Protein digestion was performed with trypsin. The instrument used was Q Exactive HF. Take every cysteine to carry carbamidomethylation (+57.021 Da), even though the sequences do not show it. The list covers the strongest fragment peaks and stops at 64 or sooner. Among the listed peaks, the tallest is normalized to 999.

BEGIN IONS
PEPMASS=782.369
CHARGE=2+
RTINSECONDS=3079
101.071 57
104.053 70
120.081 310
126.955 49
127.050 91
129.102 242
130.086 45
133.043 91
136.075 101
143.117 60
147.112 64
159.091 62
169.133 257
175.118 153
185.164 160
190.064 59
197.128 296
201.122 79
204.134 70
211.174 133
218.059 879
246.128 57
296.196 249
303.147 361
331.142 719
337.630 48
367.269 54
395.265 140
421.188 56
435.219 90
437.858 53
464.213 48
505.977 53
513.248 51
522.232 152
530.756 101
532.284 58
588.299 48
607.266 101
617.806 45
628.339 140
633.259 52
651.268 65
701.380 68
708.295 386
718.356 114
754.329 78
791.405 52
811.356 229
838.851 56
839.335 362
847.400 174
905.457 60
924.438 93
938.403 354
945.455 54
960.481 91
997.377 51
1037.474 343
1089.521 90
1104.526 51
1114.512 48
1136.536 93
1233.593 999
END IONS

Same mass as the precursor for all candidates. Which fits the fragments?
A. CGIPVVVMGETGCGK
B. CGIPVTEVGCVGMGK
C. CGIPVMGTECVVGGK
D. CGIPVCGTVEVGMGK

Answer: A
Matched b and y fragment ions: 13 for A, 7 for B, 7 for C and 7 for D.

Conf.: 0.99
Ion assignments:
mz,ion
147.112,y_1
204.134,y_2
421.188,y_4
522.232,y_5
651.268,y_6
708.295,y_7
839.335,y_8
938.403,y_9
1037.474,y_10
1136.536,y_11
1233.593,y_12
218.059,b_2
331.142,b_3
129.102,y_1-H2O
130.086,y_1-NH3
633.259,y_6-H2O
133.043,a_1
190.064,a_2
303.147,a_3
169.133,PV-CO internal
197.128,PV internal
296.196,PVV internal
395.265,PVVV internal
104.053,imm. M